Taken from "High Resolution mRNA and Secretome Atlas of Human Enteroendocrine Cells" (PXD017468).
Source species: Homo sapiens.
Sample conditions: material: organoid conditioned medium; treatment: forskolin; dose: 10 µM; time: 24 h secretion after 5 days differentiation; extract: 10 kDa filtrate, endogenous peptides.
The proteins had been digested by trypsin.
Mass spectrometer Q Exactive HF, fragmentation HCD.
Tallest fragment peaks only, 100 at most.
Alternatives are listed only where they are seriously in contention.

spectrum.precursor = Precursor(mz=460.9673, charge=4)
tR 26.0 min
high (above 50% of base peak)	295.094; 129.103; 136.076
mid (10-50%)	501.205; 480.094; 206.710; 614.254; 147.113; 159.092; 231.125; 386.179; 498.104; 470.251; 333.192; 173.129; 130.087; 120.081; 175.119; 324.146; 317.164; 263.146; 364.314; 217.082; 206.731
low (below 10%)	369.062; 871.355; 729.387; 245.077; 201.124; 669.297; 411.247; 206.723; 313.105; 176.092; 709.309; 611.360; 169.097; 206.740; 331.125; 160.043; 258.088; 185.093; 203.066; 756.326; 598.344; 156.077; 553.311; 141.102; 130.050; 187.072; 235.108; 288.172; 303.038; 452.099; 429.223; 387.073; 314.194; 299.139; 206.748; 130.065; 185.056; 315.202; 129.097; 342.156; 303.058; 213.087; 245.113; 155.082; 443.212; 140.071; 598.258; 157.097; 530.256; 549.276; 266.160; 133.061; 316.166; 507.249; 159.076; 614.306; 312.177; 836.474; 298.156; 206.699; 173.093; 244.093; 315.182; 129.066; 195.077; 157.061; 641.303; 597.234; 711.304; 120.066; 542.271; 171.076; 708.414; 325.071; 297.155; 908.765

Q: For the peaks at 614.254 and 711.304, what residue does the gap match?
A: The observed gap, 97.050, agrees with the residue mass of proline (P), 97.053.

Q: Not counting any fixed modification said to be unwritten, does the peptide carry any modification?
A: Yes, namely acetylation on the N-terminus.

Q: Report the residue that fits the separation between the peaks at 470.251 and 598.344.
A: For a gap of 128.093, the match is lysine (K), with residue mass 128.095.

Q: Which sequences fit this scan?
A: [Acetyl]-ADNRDPASDQMKHWK
Estimated confidence: very high, 99%

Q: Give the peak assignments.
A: y1-H2O = 129.10 | y1-NH3 = 130.09 | y1 = 147.11 | Imm-W = 159.09 | y2-H2O = 315.18 | y2-NH3 = 316.17 | y2 = 333.19 | y6++ = 429.22 | y3 = 470.25 | y8++ = 530.26 | y4 = 598.34 | b5 = 614.25 | y10++ = 614.31 | b6 = 711.30 | y5 = 729.39

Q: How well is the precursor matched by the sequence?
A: By calculation the m/z is 460.9653, which means an error of +4.3 ppm.

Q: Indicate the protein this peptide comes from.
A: Catalase (CAT, P00432, Bos taurus), residues 2 to 16.

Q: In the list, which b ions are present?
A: b5 and b6.

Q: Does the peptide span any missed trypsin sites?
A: The peptide has 2, after R4 and K12.